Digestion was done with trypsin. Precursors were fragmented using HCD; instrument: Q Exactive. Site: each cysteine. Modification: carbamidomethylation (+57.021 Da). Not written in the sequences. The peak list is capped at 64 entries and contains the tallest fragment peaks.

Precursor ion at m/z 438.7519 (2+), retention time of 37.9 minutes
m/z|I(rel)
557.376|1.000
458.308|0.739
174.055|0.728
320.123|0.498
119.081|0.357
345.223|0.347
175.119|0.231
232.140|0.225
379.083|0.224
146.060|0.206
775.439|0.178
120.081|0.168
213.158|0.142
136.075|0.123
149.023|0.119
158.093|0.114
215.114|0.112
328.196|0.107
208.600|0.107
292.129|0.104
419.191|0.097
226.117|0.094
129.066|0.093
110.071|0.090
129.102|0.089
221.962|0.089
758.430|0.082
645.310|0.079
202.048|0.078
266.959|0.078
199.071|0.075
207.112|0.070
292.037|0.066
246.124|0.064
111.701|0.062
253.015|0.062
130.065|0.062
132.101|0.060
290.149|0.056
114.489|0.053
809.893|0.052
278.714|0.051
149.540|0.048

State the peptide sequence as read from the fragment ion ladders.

At charge 2+, a precursor m/z of 438.7519 gives a neutral mass of 875.489 Da.

y series (read from the C-terminus; start 19.018, water plus a proton):
y1 175.119: +156.101 = R
y2 232.140: +57.021 = G
y3 345.223: +113.083 = L/I
y4 458.308: +113.085 = L/I
y5 557.376: +99.068 = V
y(n) 775.439: +218.063 = a gap (could be A + M(+15.99), or M + S, in either order)
Taking the last y ion from MH+ leaves 101.06 = T

Here is the b series, read from the N-terminus and starting from a proton (1.007):
b(n) 320.123: +319.116 = unidentified residues
b(n) 419.191: +99.068 = V

The steps fix T[218.063]VLLGR, where a mass stands for residues that they leave open. Mass does not tell L from I, so L stands for either.

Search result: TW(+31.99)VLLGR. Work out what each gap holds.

W(+31.99) weighs 218.069, for the gap of 218.063.
Total: 875.487 Da calculated, 875.489 Da from the precursor.

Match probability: 0.90
Labelled peaks: y1 = 175.119, y2 = 232.140, y3 = 345.223, y4 = 458.308, y5 = 557.376, y6 = 775.439, b2 = 320.123, b3 = 419.191, y1-NH3 = 158.093, y2-NH3 = 215.114, y3-NH3 = 328.196, a2 = 292.129, internal-VL = 213.158